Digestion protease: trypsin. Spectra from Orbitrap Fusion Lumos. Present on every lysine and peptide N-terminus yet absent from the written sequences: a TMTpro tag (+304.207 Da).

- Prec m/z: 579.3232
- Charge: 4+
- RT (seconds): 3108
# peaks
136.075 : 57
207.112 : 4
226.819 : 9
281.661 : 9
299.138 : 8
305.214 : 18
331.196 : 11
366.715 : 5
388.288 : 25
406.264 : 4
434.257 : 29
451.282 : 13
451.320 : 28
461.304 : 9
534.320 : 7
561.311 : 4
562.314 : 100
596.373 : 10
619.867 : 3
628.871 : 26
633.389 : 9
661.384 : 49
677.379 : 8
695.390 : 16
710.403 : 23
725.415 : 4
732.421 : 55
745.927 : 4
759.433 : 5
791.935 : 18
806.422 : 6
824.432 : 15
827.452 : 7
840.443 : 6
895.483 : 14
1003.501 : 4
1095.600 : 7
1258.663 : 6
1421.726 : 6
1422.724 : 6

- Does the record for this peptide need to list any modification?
  Negative.

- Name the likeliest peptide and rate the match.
  * EQVAYYKEDEK	99%

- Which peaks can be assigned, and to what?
  136.075 immonium Y
305.214 intact tag
406.264 a1
434.257 b1
451.320 y1
534.320 a2
562.314 b2
596.373 int(YK)
619.867 y5-H2O++
628.871 y5++
633.389 a3
661.384 b3
677.379 y3-H2O
695.390 y3
710.403 y6++
725.415 int(YKE)
732.421 b4
745.927 b7++
759.433 int(YYK)
791.935 y7++
806.422 y4-H2O
824.432 y4
827.452 y8++
840.443 int(YKED)
895.483 b5

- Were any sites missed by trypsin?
  Cleavage did not occur after K7; the total is 1.

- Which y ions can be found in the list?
  y1, y3, y4, y5, y6, y7 and y8.

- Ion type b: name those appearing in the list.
  b1, b2, b3, b4, b5 and b7.

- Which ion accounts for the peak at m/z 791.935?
  The peak at m/z 791.935 is y7++: the last 7 residues (YYKEDEK), charge 2+.